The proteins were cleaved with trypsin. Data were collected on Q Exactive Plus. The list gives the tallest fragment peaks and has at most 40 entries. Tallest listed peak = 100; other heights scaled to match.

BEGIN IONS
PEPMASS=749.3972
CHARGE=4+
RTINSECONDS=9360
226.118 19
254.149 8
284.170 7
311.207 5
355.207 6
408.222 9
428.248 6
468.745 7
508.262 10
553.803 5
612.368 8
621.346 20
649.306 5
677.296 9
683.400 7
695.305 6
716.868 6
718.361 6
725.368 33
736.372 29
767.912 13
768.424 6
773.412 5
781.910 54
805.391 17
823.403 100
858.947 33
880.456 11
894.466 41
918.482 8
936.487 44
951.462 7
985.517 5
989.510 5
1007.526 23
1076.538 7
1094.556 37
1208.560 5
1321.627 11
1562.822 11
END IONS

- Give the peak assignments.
  284.170 y2; 355.207 y3; 508.262 y4; 621.346 y5; 736.372 y6; 823.403 y7; 936.487 y8; 468.745 y8²⁺; 1007.526 y9; 1094.556 y10; 773.412 y15²⁺; 428.248 b4; 612.368 b6; 683.400 b7; 553.803 b12²⁺; 725.368 b15²⁺; 1562.822 b16; 781.910 b16²⁺; 858.947 b18²⁺; 894.466 b19²⁺; 718.361 y6-H2O; 805.391 y7-H2O; 989.510 y9-H2O; 1076.538 y10-H2O; 985.517 b21-H2O²⁺; 226.118 int(PGA)

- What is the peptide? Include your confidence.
  * KIADALASAAGHLDDLPGALSALSDLH[Oxidation]AHK | high, 85%

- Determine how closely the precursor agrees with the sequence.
  Theoretical m/z = 749.3965, thus error = +0.9 ppm.